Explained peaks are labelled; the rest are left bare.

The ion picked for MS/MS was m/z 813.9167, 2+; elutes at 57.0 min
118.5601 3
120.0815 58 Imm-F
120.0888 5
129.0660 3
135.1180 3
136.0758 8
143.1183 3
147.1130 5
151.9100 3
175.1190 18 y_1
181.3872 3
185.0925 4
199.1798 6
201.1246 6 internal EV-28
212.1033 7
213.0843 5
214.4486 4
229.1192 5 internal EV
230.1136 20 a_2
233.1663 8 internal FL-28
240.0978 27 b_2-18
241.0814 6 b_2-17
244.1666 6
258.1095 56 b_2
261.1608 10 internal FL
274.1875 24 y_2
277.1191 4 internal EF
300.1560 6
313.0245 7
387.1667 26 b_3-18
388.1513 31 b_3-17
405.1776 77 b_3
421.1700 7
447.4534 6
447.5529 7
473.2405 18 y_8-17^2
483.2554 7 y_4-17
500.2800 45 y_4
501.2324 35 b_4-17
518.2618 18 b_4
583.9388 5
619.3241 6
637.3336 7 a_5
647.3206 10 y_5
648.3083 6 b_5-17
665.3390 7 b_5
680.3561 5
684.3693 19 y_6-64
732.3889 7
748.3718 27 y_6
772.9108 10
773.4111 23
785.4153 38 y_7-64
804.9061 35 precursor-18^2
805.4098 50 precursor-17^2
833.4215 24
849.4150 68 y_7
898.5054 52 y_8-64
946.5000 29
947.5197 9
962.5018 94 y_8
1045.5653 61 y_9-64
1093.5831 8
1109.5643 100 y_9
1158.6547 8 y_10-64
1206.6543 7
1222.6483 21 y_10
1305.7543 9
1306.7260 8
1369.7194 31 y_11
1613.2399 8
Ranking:
#1 QEFLFLTTM(ox)PEVR	99%
Mass error: +4.0 ppm
Cleavages seen: 10 of 12
From protein: Carbohydrate sulfotransferase 10 (CHST10, O43529)
Order taken from the database: Q1-E2, P10-E11

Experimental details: The origin of the sample is Homo sapiens. The protein sample was treated with trypsin for digestion. Acquired with HCD fragmentation.